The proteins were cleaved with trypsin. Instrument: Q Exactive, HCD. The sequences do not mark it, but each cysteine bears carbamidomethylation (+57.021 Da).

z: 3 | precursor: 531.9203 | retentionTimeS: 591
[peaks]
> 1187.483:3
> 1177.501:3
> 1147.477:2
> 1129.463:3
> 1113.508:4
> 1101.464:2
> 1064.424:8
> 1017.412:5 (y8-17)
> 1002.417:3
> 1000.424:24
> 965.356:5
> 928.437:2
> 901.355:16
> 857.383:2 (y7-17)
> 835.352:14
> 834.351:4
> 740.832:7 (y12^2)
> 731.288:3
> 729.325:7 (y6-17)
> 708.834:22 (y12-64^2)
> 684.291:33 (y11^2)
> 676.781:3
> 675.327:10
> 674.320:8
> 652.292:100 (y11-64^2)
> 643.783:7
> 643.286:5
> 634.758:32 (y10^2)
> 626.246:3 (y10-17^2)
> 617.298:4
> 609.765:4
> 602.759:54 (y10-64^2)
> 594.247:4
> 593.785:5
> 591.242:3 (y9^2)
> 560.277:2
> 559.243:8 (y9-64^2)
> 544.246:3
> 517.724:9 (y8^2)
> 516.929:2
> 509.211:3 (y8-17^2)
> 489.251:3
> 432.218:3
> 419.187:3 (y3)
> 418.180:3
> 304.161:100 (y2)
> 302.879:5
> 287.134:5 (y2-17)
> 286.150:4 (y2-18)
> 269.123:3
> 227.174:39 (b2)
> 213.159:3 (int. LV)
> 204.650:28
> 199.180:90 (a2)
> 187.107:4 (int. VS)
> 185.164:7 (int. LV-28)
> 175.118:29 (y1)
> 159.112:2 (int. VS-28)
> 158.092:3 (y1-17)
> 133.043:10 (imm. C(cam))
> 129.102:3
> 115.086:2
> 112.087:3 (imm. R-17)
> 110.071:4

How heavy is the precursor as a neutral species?
It is 1592.739 Da, since (m/z − 1.00728) × 3 gives that value.

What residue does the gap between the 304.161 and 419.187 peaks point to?
Gap 115.026: aspartate (D), residue mass 115.027.

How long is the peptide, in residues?
The peptide is 13 residues long.

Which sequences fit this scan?
* LLVSM[Oxidation]CQGNRDER - 99%
Probably mixed in: LLCGGGAAADR (2+, m/z 530.76): y4 = 432.218, y6 = 560.277, y7 = 617.298, y8 = 674.320, y9 = 834.351